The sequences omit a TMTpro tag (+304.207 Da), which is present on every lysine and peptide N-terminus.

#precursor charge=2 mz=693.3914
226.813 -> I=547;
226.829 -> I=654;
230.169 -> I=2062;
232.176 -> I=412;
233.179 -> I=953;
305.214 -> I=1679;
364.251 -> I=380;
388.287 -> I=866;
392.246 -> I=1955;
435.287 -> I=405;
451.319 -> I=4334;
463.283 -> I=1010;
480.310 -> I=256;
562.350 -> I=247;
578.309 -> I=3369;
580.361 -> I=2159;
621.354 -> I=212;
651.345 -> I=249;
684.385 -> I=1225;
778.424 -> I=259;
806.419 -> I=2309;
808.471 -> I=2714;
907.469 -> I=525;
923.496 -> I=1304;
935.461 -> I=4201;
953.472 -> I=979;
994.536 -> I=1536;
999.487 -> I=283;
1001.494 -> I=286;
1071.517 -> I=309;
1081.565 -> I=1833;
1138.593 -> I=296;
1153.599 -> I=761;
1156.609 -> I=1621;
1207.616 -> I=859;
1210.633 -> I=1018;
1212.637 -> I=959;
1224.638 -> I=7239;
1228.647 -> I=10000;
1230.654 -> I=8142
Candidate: SADDLEK
Confidence in the match: very strong
Other candidates: none close
Modified residues: only the fixed ones
Formula: C47[13C]14H102N10[15N]4O21
Calculated monoisotopic mass: 1384.7695 Da
Share of listed intensity explained: 42%
Backbone bonds with an ion: 5 of 6
Protein's organism: Bdellovibrio bacteriovorus
Peak assignments:
y1 451.32
b6 935.46
b3 578.31
y4 808.47
b5 806.42
y2 580.36
b1 392.25
cleaved tag 305.21
y6 994.54
y5 923.50
precursor-18^2 684.39
b2 463.28
a6 907.47
a2 435.29
a1 364.25
a5 778.42
y2-18 562.35

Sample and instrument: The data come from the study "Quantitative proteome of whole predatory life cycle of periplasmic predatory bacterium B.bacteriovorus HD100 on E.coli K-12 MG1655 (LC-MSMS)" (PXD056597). Taxon: Bdellovibrio bacteriovorus HD100. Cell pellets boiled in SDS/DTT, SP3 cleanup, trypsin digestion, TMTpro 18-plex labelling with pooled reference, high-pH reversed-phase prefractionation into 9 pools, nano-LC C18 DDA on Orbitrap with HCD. Conditions of this sample: strain: HD100 and K-12 MG1655; material: cell pellet; genotype: wild type; medium: Ca/HEPES buffer. The peptides result from digestion with trypsin. The mass spectrometer used for acquisition was Orbitrap Fusion Lumos.